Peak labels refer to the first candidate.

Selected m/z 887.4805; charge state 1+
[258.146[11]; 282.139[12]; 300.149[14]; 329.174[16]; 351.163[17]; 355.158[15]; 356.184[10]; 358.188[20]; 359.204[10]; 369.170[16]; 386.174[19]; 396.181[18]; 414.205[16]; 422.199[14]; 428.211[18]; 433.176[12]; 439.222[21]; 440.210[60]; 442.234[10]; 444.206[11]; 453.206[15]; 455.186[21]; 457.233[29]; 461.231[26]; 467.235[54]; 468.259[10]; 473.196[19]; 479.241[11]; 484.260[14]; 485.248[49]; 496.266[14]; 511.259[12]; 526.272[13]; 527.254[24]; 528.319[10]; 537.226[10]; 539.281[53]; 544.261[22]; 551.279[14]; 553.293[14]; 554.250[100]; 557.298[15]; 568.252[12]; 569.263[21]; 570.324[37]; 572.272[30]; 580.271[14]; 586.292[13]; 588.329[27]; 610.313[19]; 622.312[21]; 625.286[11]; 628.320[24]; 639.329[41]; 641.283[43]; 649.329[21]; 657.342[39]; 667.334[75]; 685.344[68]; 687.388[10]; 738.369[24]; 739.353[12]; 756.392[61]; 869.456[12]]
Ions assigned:
ion	m/z
y6	588.329
y7 +V	687.388
b3 +AEV	300.149
b4 +Q	428.211
b5 +G	485.248
b6 +S	572.272
b7 +L	685.344
b8 +A	756.392
y6-18	570.324
b5-18	467.235
b6-18	554.250
b7-18	667.334
b8-18	738.369
b8-17	739.353
a5	457.233
a6	544.261
a7	657.342
parent-18	869.456
int(GSL)	258.146
int(GSLA)	329.174
Rank 1: AEVQGSLAL (prob. 99%)
Monoisotopic mass: 886.4760 Da
Error: -3.1 ppm
Explained intensity: 46%
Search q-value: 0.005
Protein's organism: Homo sapiens

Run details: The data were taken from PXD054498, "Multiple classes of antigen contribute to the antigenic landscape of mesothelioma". The sample was taken from Homo sapiens. Recorded for this sample: material: pleural effusion cells; clinical group: epithelioid malignant pleural mesothelioma; extract: HLA class I peptides (W6/32 immunoprecipitation). The samples were not digested with a protease. Spectra were acquired on Bruker Daltonics timsTOF series.